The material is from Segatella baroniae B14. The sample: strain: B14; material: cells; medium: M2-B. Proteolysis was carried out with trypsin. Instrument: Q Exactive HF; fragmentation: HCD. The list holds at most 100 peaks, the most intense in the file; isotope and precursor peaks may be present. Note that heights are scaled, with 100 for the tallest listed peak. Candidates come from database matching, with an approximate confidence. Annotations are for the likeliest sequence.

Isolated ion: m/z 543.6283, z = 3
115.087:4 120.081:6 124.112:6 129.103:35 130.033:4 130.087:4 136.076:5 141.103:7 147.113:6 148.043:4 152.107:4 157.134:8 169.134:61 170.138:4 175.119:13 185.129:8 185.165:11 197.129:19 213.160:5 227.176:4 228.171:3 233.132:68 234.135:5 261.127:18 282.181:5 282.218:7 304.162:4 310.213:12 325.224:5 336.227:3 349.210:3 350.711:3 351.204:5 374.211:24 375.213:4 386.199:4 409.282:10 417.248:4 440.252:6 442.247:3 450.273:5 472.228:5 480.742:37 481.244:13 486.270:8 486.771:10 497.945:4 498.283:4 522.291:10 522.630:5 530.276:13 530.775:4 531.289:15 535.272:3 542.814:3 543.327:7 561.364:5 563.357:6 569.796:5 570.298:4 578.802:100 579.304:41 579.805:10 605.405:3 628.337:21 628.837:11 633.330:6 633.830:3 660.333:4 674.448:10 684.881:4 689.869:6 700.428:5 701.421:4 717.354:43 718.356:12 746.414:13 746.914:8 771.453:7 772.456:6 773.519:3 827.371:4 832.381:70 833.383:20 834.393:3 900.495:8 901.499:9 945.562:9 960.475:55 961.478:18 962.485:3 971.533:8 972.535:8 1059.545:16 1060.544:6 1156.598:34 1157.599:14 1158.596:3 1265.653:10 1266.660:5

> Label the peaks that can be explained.
175.119 = y1 | 185.165 = int. IV-CO | 197.129 = b2-CH4SO | 213.160 = int. IV | 227.176 = int. II | 228.171 = int. VK | 233.132 = a2 | 234.135 = a2 isotope | 261.127 = b2 | 304.162 = y2 | 310.213 = b3-CH4SO | 325.224 = int. PVK | 374.211 = b3 | 375.213 = b3 isotope | 409.282 = b4-CH4SO | 417.248 = y3 | 440.252 = int. PVKD | 472.228 = y8-NH3 2+ | 480.742 = y8 2+ | 481.244 = y8 2+ isotope | 522.291 = prec-CH4SO 3+ | 522.630 = prec-CH4SO 3+ isotope | 530.276 = y9 2+ | 530.775 = y9 2+ isotope | 531.289 = y4 | 569.796 = y10-H2O 2+ | 570.298 = y10-H2O 2+ isotope | 578.802 = y10 2+ | 579.304 = y10 2+ isotope | 579.805 = y10 2+ 2nd isotope | 605.405 = b6-CH4SO | 628.337 = y11 2+ | 628.837 = y11 2+ isotope | 660.333 = y5 | 684.881 = y12 2+ | 717.354 = y6 | 718.356 = y6 isotope | 832.381 = y7 | 833.383 = y7 isotope | 834.393 = y7 2nd isotope | 960.475 = y8 | 961.478 = y8 isotope | 962.485 = y8 2nd isotope | 1059.545 = y9 | 1060.544 = y9 isotope | 1156.598 = y10 | 1157.599 = y10 isotope | 1158.596 = y10 2nd isotope

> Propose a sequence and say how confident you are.
M[+15.9949]IIVPVKDGENIER
Confidence in the match: 99%
Probably co-isolated: IAEAHLVGFK (2+), giving 147.113 = y1 | 185.129 = b2 | 351.204 = y3 | 450.273 = y4 | 563.357 = y5 | 771.453 = y7 | 900.495 = y8 | 971.533 = y9